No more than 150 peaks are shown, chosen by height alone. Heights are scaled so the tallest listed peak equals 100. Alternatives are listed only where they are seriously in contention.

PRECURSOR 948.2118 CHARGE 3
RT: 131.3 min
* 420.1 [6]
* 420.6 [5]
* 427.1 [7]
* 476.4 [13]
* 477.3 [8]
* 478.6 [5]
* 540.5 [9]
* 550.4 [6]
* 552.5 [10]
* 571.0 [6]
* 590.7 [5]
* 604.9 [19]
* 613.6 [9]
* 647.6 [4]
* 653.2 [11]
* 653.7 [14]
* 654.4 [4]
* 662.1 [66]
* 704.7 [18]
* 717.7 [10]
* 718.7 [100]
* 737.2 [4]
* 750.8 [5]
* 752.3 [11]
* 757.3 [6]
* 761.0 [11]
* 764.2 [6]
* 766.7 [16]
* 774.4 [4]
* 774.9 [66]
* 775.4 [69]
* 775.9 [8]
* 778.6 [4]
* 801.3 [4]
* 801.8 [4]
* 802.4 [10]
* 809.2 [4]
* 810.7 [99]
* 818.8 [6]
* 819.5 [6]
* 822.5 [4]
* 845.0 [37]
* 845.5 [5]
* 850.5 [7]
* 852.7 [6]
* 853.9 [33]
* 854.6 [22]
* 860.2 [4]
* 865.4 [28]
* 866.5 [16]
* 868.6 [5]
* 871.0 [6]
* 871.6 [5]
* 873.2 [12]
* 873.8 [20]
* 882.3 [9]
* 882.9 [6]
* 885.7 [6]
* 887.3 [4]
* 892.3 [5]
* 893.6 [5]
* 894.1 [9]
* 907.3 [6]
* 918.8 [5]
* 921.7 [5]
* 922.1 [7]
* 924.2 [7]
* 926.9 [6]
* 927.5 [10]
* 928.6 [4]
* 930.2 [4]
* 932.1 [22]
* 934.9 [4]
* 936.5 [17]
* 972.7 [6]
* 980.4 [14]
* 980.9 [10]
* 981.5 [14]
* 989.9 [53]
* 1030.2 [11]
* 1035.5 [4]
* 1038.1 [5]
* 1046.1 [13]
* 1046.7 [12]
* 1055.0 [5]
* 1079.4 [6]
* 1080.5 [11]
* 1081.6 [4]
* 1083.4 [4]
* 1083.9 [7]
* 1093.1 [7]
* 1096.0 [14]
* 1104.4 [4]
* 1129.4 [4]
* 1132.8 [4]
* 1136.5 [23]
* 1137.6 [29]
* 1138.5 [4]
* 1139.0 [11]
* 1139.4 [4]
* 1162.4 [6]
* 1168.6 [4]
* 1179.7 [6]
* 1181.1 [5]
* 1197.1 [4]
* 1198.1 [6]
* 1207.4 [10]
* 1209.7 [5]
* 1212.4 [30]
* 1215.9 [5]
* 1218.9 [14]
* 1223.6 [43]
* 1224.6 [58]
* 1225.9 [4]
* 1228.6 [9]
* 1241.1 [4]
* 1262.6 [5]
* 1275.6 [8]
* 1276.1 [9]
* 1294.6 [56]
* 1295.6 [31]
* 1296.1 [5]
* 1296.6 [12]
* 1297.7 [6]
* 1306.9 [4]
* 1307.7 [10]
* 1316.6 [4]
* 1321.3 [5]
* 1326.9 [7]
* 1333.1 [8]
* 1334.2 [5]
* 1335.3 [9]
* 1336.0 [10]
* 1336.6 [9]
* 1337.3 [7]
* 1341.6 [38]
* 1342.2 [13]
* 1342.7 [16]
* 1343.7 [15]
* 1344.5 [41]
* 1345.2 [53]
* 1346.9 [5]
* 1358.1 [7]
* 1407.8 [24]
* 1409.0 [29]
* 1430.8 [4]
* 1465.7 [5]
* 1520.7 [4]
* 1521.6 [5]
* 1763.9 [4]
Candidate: (tmtpro)-DK(tmtpro)VQENLLASGVDLVTYITR - high
Modified residues: a TMTpro tag on the N-terminus and a TMTpro tag on K2
Calculated monoisotopic mass: 2841.6097 Da
Matched intensity: 46%
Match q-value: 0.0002
Protein match: V-type proton ATPase subunit C 1 (Atp6v1c1, Q9Z1G3)
Neutral mass: 2841.614 Da
Order not shown by the fragments: K2-V3, Q4-E5, G11-V12, T16-R20
Annotated peaks: b1 at 420.1, b3^2 at 476.4, b4^2 or y9^2 at 540.5, b5^2 at 604.9, y5 at 653.2, b6^2 at 662.1, y13^2 at 704.7, b7^2 at 718.7, y6 at 752.3, y14^2 at 761.0, b8^2 at 775.4, b9^2 at 810.7, b10-H2O^2 at 845.0, b10^2 at 853.9, y7 at 865.4, y7 isotope at 866.5, y16^2 or b11^2 at 882.3, b12^2 at 932.1, y8 or b13-H2O^2 at 980.4, b13^2 at 989.9, b14^2 at 1046.1, b15^2 at 1096.0, y10 at 1136.5, b16-NH3^2 or b16-H2O^2 at 1137.6, y19^2 at 1212.4, y11 at 1223.6, y12 at 1294.6, y12 isotope at 1295.6, y13 or a7 at 1407.8

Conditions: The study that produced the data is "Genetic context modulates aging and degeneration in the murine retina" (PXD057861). The biological source of the sample is Mus musculus. Proteins were cut into peptides with trypsin. MS2 spectra: CID, acquired on Orbitrap Eclipse. The fragment scans are low resolution (about ±0.5 m/z).